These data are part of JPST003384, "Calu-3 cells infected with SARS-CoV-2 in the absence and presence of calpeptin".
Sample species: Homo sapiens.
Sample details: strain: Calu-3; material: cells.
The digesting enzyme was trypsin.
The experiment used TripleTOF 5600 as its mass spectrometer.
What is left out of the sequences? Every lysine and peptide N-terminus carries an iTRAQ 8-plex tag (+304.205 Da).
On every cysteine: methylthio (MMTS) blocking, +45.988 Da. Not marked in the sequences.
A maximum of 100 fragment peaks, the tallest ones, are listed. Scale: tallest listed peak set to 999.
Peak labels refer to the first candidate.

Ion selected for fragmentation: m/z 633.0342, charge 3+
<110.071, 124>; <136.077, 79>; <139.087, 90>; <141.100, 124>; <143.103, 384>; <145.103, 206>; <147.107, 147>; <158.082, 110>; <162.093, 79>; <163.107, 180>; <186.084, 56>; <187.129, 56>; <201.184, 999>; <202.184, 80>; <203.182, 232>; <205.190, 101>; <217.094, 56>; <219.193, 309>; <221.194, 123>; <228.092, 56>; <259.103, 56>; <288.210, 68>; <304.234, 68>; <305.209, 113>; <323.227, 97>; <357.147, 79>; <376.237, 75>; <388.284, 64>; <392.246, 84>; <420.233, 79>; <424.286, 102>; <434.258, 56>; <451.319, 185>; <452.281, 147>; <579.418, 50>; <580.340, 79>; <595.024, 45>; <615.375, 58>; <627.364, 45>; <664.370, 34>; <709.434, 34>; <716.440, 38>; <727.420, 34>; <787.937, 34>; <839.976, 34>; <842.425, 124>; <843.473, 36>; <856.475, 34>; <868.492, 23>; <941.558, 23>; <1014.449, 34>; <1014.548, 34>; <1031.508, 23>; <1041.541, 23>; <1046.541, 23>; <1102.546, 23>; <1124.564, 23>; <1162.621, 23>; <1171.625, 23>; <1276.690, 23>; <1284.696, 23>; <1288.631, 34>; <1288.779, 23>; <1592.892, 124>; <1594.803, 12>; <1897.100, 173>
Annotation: 451.319 (y1) | 452.281 (b1) | 580.340 (b2) | 424.286 (a1) | 627.364 (parent-NH3+++) | 1897.100 (parent)
Putative peptide: FQFDGDKK
Certainty: fairly confident
Mods: only the fixed ones
Elemental formula: C66[13C]21H137N20[15N]3O23
Mass error: -3.5 ppm
Share of listed intensity explained: 12%
Cleavages seen: 3 of 7
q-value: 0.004
Organism: Homo sapiens